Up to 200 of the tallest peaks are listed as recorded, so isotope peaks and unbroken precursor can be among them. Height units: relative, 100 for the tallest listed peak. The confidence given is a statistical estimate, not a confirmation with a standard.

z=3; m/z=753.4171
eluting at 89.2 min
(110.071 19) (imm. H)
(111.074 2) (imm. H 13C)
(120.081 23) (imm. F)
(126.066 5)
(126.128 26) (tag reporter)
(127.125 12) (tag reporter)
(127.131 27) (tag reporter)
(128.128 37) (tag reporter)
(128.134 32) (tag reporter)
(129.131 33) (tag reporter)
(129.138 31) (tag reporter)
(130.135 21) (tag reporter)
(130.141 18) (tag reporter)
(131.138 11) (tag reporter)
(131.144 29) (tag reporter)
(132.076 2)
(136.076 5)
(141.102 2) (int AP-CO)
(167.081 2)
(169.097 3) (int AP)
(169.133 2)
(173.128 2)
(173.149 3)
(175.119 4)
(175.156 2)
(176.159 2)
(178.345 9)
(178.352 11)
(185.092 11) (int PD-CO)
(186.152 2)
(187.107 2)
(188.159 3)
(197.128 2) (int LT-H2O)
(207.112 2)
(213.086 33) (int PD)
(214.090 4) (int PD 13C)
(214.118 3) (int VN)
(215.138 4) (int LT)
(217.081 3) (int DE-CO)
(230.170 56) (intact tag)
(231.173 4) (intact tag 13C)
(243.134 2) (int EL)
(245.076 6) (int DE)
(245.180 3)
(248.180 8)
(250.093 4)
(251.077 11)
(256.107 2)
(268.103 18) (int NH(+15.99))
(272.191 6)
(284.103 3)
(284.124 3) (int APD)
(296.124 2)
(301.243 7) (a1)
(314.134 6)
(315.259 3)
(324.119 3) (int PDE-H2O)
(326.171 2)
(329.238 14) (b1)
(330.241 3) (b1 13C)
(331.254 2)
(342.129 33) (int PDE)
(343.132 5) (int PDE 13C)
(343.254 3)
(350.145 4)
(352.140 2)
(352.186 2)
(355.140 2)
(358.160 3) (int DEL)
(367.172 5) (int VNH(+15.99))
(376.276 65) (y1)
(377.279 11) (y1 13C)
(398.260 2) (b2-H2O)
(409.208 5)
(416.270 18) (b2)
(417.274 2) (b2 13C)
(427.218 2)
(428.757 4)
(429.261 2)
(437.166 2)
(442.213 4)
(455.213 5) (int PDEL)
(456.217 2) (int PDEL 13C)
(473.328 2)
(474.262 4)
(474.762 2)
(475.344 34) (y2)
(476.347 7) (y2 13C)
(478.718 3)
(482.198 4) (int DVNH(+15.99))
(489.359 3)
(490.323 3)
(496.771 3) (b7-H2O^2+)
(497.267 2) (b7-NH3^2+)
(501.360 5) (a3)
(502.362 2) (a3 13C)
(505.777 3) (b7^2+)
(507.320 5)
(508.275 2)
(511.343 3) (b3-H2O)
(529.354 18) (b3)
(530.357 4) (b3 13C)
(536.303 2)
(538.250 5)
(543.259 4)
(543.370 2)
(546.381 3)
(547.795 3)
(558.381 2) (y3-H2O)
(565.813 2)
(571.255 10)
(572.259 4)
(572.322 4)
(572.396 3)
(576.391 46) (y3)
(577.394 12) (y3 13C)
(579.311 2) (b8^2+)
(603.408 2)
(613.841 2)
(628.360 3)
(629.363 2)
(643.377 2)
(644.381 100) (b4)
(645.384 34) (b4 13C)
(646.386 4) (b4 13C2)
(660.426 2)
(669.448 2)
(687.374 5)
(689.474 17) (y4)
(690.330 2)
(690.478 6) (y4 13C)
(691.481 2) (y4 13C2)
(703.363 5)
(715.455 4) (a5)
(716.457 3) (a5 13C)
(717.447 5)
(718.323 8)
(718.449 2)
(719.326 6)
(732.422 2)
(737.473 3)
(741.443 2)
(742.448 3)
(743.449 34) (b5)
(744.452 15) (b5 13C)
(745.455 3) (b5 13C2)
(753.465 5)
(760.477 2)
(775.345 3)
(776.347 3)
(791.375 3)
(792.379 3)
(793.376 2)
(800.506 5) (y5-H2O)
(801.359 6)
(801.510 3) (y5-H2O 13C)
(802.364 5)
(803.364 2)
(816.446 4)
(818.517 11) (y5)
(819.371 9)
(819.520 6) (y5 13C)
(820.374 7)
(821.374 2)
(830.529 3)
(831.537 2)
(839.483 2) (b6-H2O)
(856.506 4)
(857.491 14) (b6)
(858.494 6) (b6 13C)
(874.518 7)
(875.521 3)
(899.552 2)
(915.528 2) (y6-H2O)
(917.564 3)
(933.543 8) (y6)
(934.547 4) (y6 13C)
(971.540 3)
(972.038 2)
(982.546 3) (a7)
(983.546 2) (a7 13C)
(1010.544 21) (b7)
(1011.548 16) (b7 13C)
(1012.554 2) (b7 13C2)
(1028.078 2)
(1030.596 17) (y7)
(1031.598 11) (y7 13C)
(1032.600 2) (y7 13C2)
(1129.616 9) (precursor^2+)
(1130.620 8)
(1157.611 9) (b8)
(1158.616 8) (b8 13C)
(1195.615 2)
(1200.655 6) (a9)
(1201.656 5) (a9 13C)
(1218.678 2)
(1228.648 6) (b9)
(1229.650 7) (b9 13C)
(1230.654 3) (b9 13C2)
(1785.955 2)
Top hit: (+229.16)-VSLDVNH(+15.99)FAPDELTVK(+229.16)
Confidence: 90%
Elemental formula: C96[13C]8H166N22[15N]2O31; Error: -2.9 ppm; Matched intensity: 77%; Backbone bonds with an ion: 15 of 15

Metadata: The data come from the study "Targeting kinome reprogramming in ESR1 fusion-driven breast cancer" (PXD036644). The study's record names Homo sapiens and Mus musculus. Experimental condition: material: patient-derived xenograft tumor; clinical group: ER-positive breast cancer; fraction: 04. For digestion, trypsin was used. Fragmentation: HCD; instrument: LTQ Orbitrap.